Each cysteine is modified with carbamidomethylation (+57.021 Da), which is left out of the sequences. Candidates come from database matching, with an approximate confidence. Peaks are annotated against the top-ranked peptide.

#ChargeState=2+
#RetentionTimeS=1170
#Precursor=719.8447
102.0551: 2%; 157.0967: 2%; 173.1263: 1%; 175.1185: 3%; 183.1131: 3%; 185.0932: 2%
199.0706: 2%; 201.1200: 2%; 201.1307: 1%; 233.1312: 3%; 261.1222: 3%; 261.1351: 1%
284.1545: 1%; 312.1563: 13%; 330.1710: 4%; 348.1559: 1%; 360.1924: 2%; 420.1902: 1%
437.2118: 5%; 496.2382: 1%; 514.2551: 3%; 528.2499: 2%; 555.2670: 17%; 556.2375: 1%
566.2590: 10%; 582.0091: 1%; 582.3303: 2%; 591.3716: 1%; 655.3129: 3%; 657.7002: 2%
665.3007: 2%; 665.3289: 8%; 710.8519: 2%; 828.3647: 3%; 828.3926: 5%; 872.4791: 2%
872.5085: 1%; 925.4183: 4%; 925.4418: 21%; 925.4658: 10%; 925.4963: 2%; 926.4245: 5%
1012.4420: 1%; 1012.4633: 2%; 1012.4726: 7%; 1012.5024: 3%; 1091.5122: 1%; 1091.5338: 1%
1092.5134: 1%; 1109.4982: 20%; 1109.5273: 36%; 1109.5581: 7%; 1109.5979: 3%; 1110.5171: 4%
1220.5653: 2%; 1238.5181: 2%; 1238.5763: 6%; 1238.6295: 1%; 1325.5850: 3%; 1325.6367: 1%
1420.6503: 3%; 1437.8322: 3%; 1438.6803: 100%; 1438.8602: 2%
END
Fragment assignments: 102.0551: imm E | 157.0967: internal PS-CO | 173.1263: a2 | 175.1185: y1 | 183.1131: b2-H2O | 185.0932: internal PS | 201.1200: b2 | 233.1312: internal PY-CO | 261.1222: internal PY | 312.1563: b3-H2O | 330.1710: b3 | 348.1559: internal SPY | 360.1924: internal PYV | 420.1902: y3-NH3 | 437.2118: y3 | 496.2382: b5-H2O | 514.2551: b5 | 555.2670: y9(2+) | 566.2590: y4 | 665.3289: y5 | 710.8519: p-H2O(2+) | 828.3926: y6 | 925.4418: y7 | 1012.4726: y8 | 1091.5122: y9-H2O | 1092.5134: y9-NH3 | 1109.5273: y9 | 1110.5171: y9 isotope | 1220.5653: y10-H2O | 1238.5763: y10 | 1325.5850: y11 | 1438.6803: p
Matches:
  LSEPSPYVEFDR - almost certain
Elemental formula: C65H95N15O22 | Precursor error: -1.9 ppm | Share of listed intensity explained: 74% | Backbone bonds with an ion: 10 of 11 | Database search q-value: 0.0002 | Neutral mass: 1437.675 Da

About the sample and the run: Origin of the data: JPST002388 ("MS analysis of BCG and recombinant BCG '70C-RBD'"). Sample conditions: organism: Mycobacterium bovis BCG; medium: Sauton medium; extract: SDS-PAGE gel band, in-gel trypsin digest. Digestion protease: trypsin. Source instrument: TripleTOF 5600.